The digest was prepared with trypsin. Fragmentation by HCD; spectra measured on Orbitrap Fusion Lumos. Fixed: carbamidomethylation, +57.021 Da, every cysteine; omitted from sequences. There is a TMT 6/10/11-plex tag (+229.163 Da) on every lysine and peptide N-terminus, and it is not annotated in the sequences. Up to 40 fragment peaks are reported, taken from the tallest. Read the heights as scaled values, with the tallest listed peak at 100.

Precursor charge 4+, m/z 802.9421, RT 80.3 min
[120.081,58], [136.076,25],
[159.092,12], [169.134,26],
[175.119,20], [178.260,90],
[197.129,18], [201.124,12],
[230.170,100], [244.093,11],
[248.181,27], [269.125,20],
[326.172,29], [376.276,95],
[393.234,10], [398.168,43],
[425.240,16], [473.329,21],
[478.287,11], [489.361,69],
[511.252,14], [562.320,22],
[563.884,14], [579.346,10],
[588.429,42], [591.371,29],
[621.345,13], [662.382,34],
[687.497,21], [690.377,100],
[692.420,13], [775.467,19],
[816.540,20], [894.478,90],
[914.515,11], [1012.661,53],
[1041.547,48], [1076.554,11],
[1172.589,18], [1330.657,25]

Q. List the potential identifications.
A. TFITSDFMTGIAATPGNEIPVEVVLK - 99%

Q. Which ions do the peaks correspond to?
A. immonium F (120.081), PV-CO internal (169.134), PV internal (197.129), whole tag (230.170), NE internal (244.093), PGN internal (269.125), PVE internal (326.172), y1 (376.276), PGNE internal (398.168), PVEV internal (425.240), b2 (478.287), y2 (489.361), PGNEI internal (511.252), y3 (588.429), b3 (591.371), y4 (687.497), b4 (692.420), y5 (816.540), b6 (894.478), y7 (1012.661), b7 (1041.547), b8 (1172.589), b10 (1330.657)

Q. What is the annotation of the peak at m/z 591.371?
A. You are looking at b3 at m/z 591.371, which corresponds to the first 3 residues (TFI), charge 1+.

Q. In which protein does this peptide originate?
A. GMP synthase [glutamine-hydrolyzing] (Gmps, A0A9J7F5B8), residues 679 to 704 (not unique: other genes encoding it, 1).

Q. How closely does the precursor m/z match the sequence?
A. The calculated m/z is 802.9449, so the error is -3.5 ppm.